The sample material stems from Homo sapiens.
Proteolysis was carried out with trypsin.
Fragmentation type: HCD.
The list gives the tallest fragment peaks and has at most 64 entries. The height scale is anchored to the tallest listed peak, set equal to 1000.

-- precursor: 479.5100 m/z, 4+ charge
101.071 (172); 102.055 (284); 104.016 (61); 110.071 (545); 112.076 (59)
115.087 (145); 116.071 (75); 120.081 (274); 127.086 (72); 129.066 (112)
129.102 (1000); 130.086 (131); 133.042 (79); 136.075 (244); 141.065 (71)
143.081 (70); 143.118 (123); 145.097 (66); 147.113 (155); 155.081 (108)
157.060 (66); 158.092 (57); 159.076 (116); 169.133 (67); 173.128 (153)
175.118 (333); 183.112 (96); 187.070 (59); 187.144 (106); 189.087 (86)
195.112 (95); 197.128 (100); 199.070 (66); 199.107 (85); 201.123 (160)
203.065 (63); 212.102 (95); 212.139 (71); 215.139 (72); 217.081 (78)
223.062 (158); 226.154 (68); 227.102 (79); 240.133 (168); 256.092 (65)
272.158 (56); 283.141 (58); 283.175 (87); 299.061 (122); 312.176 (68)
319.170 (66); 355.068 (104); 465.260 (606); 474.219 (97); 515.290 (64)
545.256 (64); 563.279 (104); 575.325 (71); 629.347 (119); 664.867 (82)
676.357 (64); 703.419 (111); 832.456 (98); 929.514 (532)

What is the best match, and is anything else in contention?
ISDTGLAAGTVPEKQKGSR - firm

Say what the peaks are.
465.260 y_8^2, 929.514 y_8, 175.118 y_1, 102.055 imm(E), 101.071 imm(Q), 201.123 b_2, 173.128 a_2, 629.347 y_12^2, 703.419 y_6, 832.456 y_7, 474.219 b_5, 183.112 b_2-18, 664.867 y_13^2, 575.325 y_5, 319.170 y_3, 158.092 y_1-17, 272.158 int TGL

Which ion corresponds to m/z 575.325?
Ion y_5 is the peak at m/z 575.325: the last 5 residues (QKGSR), charge 1+.

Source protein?
Lysine-specific demethylase 3B (KDM3B, Q7LBC6), residues 436 to 454.

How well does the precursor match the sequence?
The calculated m/z equals 479.5115; accordingly, the error equals -3.2 ppm.

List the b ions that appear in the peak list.
b2 and b5.